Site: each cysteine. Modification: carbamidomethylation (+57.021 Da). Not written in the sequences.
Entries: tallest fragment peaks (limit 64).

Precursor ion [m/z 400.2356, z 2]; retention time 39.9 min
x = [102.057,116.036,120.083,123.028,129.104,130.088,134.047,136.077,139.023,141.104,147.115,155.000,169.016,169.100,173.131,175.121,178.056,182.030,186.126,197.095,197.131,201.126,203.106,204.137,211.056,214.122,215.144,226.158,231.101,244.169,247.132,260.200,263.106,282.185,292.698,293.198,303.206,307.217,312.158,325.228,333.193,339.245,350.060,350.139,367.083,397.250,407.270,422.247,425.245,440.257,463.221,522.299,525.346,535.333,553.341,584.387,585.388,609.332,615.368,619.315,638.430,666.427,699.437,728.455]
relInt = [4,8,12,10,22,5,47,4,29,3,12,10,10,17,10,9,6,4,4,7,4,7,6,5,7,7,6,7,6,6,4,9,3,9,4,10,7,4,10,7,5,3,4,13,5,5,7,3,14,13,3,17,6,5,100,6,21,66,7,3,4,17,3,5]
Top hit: KPVDLID, firm, 98%
Mods: none; Matched intensity: 36%; Protein: Fructose-specific PTS transporter subunit EIIC (RAK27_05935, A0AAW9K4L0); Residues: 623-629; Protein's organism: Carnobacterium maltaromaticum
Annotated peaks: y1-H2O (116.036); y1 (134.047); b2 (226.158); y2 (247.132); b3-H2O (307.217); internal PVD (312.158); b3 (325.228); b4-H2O (422.247); internal PVDL (425.245); b4 (440.257); a5 (525.346); b5-H2O (535.333); b5 (553.341); a6 (638.430); b6 (666.427)

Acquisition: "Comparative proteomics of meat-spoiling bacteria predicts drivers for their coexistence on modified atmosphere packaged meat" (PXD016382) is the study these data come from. Sample details: material: bacterial cells; medium: meat simulation medium; time: exponential growth phase. Digestion: trypsin. Data were collected with HCD fragmentation on Q Exactive HF-X.